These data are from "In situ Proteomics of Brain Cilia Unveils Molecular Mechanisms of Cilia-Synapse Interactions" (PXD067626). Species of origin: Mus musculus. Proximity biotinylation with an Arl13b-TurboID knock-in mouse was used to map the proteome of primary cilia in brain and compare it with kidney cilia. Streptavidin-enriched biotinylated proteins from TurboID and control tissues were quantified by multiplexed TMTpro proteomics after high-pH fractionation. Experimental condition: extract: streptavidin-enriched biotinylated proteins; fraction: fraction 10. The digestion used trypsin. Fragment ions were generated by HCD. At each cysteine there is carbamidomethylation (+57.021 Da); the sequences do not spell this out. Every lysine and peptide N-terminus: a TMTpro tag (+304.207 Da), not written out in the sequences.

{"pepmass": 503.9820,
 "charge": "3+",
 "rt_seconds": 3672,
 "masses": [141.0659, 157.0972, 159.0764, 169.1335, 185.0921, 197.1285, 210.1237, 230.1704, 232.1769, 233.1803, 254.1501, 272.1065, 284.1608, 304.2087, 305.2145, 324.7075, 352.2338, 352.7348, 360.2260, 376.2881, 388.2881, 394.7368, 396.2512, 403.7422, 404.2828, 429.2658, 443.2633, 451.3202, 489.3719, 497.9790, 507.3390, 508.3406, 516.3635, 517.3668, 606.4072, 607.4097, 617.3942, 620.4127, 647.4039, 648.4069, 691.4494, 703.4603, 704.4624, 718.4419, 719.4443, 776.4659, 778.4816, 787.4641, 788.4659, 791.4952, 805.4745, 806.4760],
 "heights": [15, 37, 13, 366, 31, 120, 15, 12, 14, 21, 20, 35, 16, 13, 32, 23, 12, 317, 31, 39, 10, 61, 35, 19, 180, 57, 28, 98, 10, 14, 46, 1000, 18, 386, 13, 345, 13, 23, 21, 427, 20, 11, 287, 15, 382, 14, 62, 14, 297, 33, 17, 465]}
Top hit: VLMASPVGK
Confidence in the match: 99%
Could also be: none found
Modifications: only the fixed ones
Molecular formula: C56[13C]14H122N12[15N]4O17S
Monoisotopic mass: 1508.9246 Da
Precursor mass error: -0.3 ppm
Explained intensity: 91%
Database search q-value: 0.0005
Protein match: Importin-4 (Ipo4, Q8VI75)
Residues: 969-977
Organism: Mus musculus
Observed mass: 1508.924 Da
Fragment matches: AS-H2O internal at 141.0659; VG internal at 157.0972; AS internal at 159.0764; PV-CO internal at 169.1335; SP internal at 185.0921; PV internal at 197.1285; PVG internal at 254.1501; SPV internal at 284.1608; y3^2 at 304.2087; tag ion at 305.2145; y4^2 at 352.7348; a1 at 376.2881; y5^2 at 396.2512; b1 at 404.2828; y1 at 451.3202; a2 at 489.3719; parent-H2O^3 at 497.9790; y2 at 508.3406; b2 at 517.3668; y3 at 607.4097; a3 at 620.4127; b3 at 648.4069; a4 at 691.4494; y4 at 704.4624; b4 at 719.4443; a5 at 778.4816; b5-H2O at 788.4659; y5 at 791.4952; b5 at 806.4760